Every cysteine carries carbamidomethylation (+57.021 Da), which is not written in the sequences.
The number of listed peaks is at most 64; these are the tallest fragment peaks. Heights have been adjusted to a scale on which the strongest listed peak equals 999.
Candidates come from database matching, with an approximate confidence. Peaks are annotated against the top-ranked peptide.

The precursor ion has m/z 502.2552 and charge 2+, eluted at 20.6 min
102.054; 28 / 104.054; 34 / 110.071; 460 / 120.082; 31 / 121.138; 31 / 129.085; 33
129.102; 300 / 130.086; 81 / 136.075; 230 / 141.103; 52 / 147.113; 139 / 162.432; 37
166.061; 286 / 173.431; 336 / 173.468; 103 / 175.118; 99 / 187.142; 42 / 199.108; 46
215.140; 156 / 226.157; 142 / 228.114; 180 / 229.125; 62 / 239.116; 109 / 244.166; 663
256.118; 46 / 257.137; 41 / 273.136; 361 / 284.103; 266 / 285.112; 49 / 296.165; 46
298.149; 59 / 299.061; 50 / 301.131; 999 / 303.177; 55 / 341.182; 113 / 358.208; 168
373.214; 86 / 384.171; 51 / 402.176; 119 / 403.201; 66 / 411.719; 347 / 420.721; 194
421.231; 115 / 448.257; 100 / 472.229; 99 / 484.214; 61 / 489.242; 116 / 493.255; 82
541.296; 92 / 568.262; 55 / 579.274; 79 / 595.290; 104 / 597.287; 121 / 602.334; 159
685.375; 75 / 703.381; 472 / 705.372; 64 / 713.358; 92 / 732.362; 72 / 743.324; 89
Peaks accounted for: 104.054 is immonium M | 110.071 is immonium H | 129.102 is y1-H2O | 130.086 is y1-NH3 | 136.075 is immonium Y | 147.113 is y1 | 215.140 is internal TL | 226.157 is y2-H2O | 239.116 is internal HT | 244.166 is y2 | 273.136 is a2 | 301.131 is b2 | 341.182 is y3-NH3 | 358.208 is y3 | 384.171 is b3-H2O | 402.176 is b3 | 411.719 is y7-H2O++ | 420.721 is y7++ | 472.229 is y4-NH3 | 489.242 is y4 | 493.255 is parent-H2O++ | 602.334 is y5 | 685.375 is y6-H2O | 703.381 is y6 | 743.324 is b6-NH3
Match: YHTLMNPK (99%)
PTMs: none; Precursor mass error: +0.2 ppm; Protein match: Major outer membrane protein (HMPREF0397_1003, D5RCR8); Protein's organism: Fusobacterium nucleatum; Observed mass: 1002.496 Da; Peptide ends: one end was not made by the enzyme; Residues whose order the peaks leave open: none

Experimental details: The sample comes from Fusobacterium nucleatum subsp. nucleatum ATCC 23726. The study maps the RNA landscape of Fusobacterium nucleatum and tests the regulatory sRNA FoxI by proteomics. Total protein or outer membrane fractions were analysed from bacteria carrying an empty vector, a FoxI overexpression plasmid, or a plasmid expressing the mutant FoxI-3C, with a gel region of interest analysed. Experimental condition: strain: ATCC 23726. Enzymatic digestion was performed using trypsin. Instrument used: Orbitrap Fusion. Fragmentation used: HCD.